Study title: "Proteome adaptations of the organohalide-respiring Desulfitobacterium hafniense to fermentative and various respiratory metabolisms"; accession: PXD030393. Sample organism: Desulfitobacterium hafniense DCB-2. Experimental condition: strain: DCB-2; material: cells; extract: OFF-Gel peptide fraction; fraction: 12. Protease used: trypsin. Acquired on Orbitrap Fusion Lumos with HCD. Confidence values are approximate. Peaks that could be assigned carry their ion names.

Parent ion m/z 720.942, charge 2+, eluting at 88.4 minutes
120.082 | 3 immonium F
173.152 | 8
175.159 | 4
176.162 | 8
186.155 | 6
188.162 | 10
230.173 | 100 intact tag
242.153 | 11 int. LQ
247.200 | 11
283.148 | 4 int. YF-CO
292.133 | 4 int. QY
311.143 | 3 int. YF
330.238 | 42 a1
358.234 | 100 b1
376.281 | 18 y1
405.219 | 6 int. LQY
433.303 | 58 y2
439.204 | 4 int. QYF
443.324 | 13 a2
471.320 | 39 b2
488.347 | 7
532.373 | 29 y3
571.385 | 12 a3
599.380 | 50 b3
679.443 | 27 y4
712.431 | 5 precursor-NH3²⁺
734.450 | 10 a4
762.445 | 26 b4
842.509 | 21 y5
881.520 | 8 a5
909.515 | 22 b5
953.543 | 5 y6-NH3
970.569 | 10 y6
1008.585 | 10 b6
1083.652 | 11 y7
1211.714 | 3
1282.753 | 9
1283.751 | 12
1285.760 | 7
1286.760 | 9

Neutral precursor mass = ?
It is 1439.869 Da, since (m/z − 1.00728) × 2 gives that value.

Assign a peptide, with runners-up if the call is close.
1. (+229.16)-QLQYFVGK(+229.16) (firm)

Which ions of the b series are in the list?
b1, b2, b3, b4, b5 and b6.

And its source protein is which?
PRC-barrel domain-containing protein (Dhaf_3061, B8G023), residues 217 to 224.

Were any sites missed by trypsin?
No missed cleavages.

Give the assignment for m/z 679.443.
The signal at m/z 679.443 corresponds to y4, namely the last 4 residues (FVGK), charge 1+.